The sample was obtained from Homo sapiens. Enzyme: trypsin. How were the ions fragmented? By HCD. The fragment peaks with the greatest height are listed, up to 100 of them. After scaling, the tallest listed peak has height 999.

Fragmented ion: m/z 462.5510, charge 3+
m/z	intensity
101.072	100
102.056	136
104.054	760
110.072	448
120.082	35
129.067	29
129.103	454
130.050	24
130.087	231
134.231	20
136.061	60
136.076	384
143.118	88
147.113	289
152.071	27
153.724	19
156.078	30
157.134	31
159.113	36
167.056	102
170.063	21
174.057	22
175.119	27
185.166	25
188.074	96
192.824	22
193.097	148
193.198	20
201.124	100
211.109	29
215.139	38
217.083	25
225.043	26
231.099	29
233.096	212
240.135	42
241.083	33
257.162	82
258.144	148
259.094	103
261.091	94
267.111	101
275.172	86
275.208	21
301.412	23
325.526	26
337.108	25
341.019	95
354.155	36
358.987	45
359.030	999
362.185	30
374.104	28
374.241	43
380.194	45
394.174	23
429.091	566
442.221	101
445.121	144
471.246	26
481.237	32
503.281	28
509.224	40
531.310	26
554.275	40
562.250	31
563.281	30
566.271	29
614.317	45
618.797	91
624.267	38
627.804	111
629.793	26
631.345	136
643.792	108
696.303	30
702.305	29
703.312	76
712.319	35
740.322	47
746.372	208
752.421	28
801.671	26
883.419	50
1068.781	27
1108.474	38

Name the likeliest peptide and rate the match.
{"MEELHN(+0.98)QEVQK": 0.98}

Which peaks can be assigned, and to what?
Imm-Q 101.072, Imm-E 102.056, Imm-M 104.054, Imm-H 110.072, y1-H2O 129.103, y1-NH3 130.087, y1 147.113, a2 233.096, y2-H2O 257.162, y2-NH3 258.144, b2 261.091, y2 275.172, internal ELH-H2O 362.185, y3 374.241, internal ELH 380.194, y7^2 442.221, y4 503.281, y9-H2O^2 554.275, y9^2 563.281, y5-NH3 614.317, y10-H2O^2 618.797, y10^2 627.804, y5 631.345, y6 746.372, y7 883.419

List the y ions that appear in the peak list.
y1, y2, y3, y4, y5, y6, y7, y9 and y10.